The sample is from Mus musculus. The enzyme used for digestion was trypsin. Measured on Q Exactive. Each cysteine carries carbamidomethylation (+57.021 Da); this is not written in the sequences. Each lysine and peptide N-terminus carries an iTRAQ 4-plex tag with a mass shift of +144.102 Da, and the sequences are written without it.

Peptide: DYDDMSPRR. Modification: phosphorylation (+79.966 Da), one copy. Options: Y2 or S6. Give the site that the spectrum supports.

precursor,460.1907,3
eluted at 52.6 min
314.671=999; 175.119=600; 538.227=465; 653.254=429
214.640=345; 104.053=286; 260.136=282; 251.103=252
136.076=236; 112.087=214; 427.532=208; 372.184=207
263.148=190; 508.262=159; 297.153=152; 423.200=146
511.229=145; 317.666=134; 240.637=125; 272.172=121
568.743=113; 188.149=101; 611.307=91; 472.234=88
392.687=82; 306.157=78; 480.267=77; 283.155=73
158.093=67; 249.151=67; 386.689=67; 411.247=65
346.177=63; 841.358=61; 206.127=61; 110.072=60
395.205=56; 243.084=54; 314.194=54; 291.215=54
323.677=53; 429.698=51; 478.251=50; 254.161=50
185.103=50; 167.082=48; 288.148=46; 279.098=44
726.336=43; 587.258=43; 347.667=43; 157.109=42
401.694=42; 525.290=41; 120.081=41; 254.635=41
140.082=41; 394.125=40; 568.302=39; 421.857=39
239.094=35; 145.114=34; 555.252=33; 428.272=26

b2 at 423.200, b3 at 538.227 and b4 at 653.254 will fit S6 but will not fit Y2. The peptide is DYDDMS(ph)PRR, with the modification on S6.

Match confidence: 0.99
Peak assignments: y5-98(2+) 314.67, y1 175.12, b3 538.23, b4 653.25, y3(2+) 214.64, imm. M 104.05, b1 260.14, internal-YD-28 251.10, imm. Y 136.08, imm. R-17 112.09, precursor-98(3+) 427.53, y6-98(2+) 372.18, b2 423.20, y8-98(2+) 511.23, y1-17 158.09, y4-98(2+) 249.15, y3-17 411.25, y3-17(2+) 206.13, a2 395.21, y2-17 314.19, y7-98(2+) 429.70, internal-PR 254.16, internal-YD 279.10, y1-18 157.11, internal-YDD 394.13, y3 428.27